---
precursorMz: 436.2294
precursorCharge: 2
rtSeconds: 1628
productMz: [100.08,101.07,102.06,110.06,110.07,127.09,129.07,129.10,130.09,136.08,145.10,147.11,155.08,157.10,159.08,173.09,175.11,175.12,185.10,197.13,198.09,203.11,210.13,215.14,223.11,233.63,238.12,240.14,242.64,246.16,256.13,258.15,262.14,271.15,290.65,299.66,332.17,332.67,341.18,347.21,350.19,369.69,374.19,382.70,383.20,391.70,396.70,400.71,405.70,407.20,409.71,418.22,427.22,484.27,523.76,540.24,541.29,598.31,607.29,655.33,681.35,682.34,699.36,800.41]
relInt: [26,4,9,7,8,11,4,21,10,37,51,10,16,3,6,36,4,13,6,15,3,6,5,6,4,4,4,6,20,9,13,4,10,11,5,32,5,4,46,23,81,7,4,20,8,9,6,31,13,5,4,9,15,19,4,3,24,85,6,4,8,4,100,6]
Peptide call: ATTGGHTAR
Chance of being right: 0.99
Alternative assignments: nothing close
Chemical formula: C34H58N14O13
Theoretical neutral mass: 870.4308 Da
Error: +15.4 ppm
Explained intensity: 71%
Cleavages seen: 8 of 8
From protein: Pyruvate kinase (pyk, A0A1D2LXA8)
Position in protein: 379-387
Organism: Brochothrix thermosphacta
Precursor neutral mass: 870.444 Da
Specificity: one end was not made by the enzyme
Assigned peaks:
| m/z | ion |
|---|---|
| 175.12 | y(1) |
| 246.16 | y(2) |
| 347.21 | y(3) |
| 484.27 | y(4) |
| 242.64 | y(4)(2+) |
| 541.29 | y(5) |
| 271.15 | y(5)(2+) |
| 598.31 | y(6) |
| 299.66 | y(6)(2+) |
| 699.36 | y(7) |
| 350.19 | y(7)(2+) |
| 800.41 | y(8) |
| 400.71 | y(8)(2+) |
| 173.09 | b(2) |
| 233.63 | y(4)-H2O(2+) |
| 262.14 | y(5)-H2O(2+) |
| 290.65 | y(6)-H2O(2+) |
| 681.35 | y(7)-H2O |
| 682.34 | y(7)-NH3 |
| 341.18 | y(7)-H2O(2+) |
| 391.70 | y(8)-H2O(2+) |
| 155.08 | b(2)-H2O |
| 256.13 | b(3)-H2O |
| 145.10 | a(2) |
| 427.22 | p-H2O(2+) |
| 159.08 | int. TG |
| 175.11 | int. TT-CO |
| 185.10 | int. TT-H2O |
| 203.11 | int. TT |
| 110.07 | immonium H |

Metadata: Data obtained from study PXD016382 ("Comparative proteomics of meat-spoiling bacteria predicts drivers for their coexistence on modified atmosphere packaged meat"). Recorded for this sample: material: bacterial cells; medium: meat simulation medium; time: exponential growth phase. Digestion was done with trypsin. Instrument: Q Exactive HF-X (fragmentation by HCD).